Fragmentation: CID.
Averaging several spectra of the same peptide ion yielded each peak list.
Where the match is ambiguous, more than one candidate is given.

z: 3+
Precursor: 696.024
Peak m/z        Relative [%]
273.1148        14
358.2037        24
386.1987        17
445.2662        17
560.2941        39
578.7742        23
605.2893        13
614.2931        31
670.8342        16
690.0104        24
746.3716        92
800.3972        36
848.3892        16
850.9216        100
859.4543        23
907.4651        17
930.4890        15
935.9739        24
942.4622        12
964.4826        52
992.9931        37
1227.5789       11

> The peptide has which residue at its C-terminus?
That is lysine (K).

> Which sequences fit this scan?
TGGGLTSRPDVDALWDAAVGK
Conf.: 99%

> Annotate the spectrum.
y5 at 445.2662, y6 at 560.2941, y7 at 746.3716, y8 at 859.4543, y9 at 930.4890, y15(2+) at 800.3972, y16(2+) at 850.9216, y17(2+) at 907.4651, y18(2+) at 935.9739, y19(2+) at 964.4826, y20(2+) at 992.9931, b4 at 273.1148, b5 at 386.1987, b12(2+) at 578.7742, b13 at 1227.5789, b13(2+) at 614.2931, b14(2+) at 670.8342, b13-H2O(2+) at 605.2893, b17-NH3(2+) at 848.3892, a5 at 358.2037, precursor-H2O(3+) at 690.0104

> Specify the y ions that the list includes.
y5, y6, y7, y8, y9, y15, y16, y17, y18, y19 and y20.